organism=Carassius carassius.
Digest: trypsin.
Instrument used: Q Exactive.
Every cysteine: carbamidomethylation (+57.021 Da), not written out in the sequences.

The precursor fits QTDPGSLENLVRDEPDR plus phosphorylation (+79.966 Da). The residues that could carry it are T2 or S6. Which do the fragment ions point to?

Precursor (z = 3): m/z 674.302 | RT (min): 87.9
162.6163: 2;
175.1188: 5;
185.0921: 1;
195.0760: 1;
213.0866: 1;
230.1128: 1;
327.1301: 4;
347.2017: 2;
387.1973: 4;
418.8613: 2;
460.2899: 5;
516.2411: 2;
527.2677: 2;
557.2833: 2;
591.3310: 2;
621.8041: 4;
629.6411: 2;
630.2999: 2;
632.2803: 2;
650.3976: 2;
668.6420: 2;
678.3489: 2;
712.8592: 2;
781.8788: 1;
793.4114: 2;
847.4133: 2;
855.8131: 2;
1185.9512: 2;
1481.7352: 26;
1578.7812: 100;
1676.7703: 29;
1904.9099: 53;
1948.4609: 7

The modified residue is S6: QTDPGS[Phospho]LENLVRDEPDR. The modification must be on S6, not on T2, to fit b2 at 230.1128 and y14 at 1676.7703.

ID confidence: firm
Matched peaks: y1 +R at 175.1188, y3 +PD at 387.1973, y4 +E at 516.2411, y9++ at 557.2833, y10++ +E at 621.8041, y11++ +L at 678.3489, y14 +PGS[Phospho] at 1676.7703, b2 +QT at 230.1128, y12-H3PO4++ at 712.8592, y13-H3PO4 at 1481.7352, y14-H3PO4 at 1578.7812, y15-H3PO4++ at 847.4133, b2-NH3 at 213.0866, b3-H2O at 327.1301